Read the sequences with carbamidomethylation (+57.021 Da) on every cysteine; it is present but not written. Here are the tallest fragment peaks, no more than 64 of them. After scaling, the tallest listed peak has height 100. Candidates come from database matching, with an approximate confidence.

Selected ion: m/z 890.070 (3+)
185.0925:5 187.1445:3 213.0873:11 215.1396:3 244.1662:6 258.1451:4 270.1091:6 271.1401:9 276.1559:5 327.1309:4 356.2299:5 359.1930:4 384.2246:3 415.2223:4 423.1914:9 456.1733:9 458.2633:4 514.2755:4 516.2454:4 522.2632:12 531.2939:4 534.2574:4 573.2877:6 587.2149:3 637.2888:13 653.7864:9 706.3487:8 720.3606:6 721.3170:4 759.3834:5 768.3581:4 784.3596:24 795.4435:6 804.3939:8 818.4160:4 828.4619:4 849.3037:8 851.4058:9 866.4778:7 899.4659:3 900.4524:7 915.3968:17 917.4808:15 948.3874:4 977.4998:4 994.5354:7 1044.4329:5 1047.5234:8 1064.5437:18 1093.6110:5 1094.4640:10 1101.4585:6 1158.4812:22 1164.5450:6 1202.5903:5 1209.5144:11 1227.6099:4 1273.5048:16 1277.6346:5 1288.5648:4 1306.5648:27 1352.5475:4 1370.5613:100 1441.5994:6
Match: VGNIFSADLFYAPDGGEMFDVM[Oxidation]EK
Confidence: 0.99
Theoretical neutral mass: 2667.1873 Da
Intensity explained: 74%
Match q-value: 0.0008
Protein match: Purine nucleoside phosphorylase DeoD-type (deoD, A0A144DXX3)
Location: 151-174
Precursor neutral mass: 2667.188 Da
Peak assignments:
* 276.1559 = y2+
* 423.1914 = y3+
* 522.2632 = y4+
* 637.2888 = y5+
* 784.3596 = y6+
* 915.3968 = y7+
* 1044.4329 = y8+
* 1101.4585 = y9+
* 1158.4812 = y10+
* 1273.5048 = y11+
* 1370.5613 = y12+
* 1441.5994 = y13+
* 271.1401 = b3+
* 384.2246 = b4+
* 531.2939 = b5+
* 804.3939 = b8+
* 917.4808 = b9+
* 1064.5437 = b10+
* 1227.6099 = b11+
* 258.1451 = y2-H2O+
* 359.1930 = y3-CH4SO+
* 458.2633 = y4-CH4SO+
* 573.2877 = y5-CH4SO+
* 720.3606 = y6-CH4SO+
* 1209.5144 = y11-CH4SO+
* 1306.5648 = y12-CH4SO+
* 1352.5475 = y12-H2O+
* 899.4659 = b9-H2O+
* 900.4524 = b9-NH3+
* 1047.5234 = b10-NH3+
* 356.2299 = a4+
* 185.0925 = PD-CO internal
* 213.0873 = PD internal
* 270.1091 = PDG internal
* 327.1309 = PDGG internal
* 456.1733 = PDGGE internal
* 587.2149 = PDGGEM internal

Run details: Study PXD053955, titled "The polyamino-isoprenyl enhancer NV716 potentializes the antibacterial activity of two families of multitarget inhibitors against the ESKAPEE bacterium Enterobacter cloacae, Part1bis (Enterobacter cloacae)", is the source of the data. Sample organism: Enterobacter cloacae. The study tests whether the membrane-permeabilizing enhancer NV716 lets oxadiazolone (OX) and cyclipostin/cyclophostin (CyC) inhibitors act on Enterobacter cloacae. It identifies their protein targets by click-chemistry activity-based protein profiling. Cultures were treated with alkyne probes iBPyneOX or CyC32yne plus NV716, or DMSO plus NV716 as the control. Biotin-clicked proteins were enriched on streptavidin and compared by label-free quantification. Digested with trypsin. Spectra were acquired on Q Exactive Plus. The software merged each recognised isotope cluster into one peak at charge 1.